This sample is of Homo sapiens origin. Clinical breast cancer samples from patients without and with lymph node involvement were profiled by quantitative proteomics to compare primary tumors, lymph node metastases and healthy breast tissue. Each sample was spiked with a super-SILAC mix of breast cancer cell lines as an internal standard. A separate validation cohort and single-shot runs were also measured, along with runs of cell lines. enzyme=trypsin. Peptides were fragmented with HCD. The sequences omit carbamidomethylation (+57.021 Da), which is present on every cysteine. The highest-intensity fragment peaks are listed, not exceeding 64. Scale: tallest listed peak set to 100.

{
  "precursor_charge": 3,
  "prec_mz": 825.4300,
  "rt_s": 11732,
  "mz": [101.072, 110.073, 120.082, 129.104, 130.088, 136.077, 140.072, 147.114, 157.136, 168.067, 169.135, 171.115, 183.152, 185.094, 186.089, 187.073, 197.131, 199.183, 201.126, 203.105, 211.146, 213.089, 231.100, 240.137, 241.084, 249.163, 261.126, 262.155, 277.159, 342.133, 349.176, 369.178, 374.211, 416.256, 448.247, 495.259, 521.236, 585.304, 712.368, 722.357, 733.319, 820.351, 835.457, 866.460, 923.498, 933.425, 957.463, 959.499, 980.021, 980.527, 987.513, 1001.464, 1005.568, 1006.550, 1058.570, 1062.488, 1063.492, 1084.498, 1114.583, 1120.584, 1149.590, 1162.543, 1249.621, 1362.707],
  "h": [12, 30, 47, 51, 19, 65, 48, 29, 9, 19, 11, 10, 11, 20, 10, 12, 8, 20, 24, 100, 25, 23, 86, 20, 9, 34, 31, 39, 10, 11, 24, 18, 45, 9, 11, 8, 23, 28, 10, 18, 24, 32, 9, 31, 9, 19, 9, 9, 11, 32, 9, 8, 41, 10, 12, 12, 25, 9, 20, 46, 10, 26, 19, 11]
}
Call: TEEGVNLGQALLEN(deam)GIIHHVSDK - confident
Mods: deamidation on N14; Share of listed intensity explained: 41%; Precursor neutral mass: 2473.268 Da
Peaks accounted for:
- a2, 203.105
- b2, 231.100
- y1-H2O, 129.104
- y10, 1120.584
- y9, 1005.568
- y16++, 866.460
- imm H, 110.073
- y1, 147.114
- y5, 585.304
- y3, 349.176
- b2-H2O, 213.089
- y1-NH3, 130.088
- y11, 1249.621
- y6, 722.357
- imm Q, 101.072
- y4, 448.247
- b3-H2O, 342.133
- y12, 1362.707
- y18++, 980.021
- y7, 835.457